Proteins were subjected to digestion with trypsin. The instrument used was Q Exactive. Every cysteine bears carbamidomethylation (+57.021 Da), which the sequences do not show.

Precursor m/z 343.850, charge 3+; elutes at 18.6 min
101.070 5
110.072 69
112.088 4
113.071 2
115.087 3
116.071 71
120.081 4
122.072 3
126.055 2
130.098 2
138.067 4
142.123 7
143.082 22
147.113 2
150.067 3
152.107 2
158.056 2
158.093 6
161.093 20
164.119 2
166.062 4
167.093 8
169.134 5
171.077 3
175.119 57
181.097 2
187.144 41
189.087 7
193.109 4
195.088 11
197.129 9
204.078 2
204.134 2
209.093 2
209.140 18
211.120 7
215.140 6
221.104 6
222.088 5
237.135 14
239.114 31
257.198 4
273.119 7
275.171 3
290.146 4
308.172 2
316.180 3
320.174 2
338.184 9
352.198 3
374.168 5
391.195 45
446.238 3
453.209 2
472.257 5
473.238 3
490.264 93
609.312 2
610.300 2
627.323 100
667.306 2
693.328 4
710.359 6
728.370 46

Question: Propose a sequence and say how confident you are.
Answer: STITHVTDR
Assignment confidence: 0.99
Also possible: none in contention

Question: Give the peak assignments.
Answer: immonium H = 110.072, immonium R-NH3 = 112.088, y1-NH3+ = 158.093, a2+ = 161.093, b2-H2O+ = 171.077, y1+ = 175.119, int TI-CO = 187.144, b2+ = 189.087, int TI-H2O = 197.129, int HV-CO = 209.140, int TH-CO = 211.120, int TI = 215.140, int TH-H2O = 221.104, int HV = 237.135, int TH = 239.114, y2-NH3+ = 273.119, y2+ = 290.146, b6++ = 320.174, int THV = 338.184, int ITH = 352.198, y3-NH3+ = 374.168, y3+ = 391.195, int HVTD = 453.209, y4-H2O+ = 472.257, y4-NH3+ = 473.238, y4+ = 490.264, y5-H2O+ = 609.312, y5-NH3+ = 610.300, y5+ = 627.323, y6-H2O+ = 710.359, y6+ = 728.370

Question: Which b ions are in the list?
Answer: b2 and b6.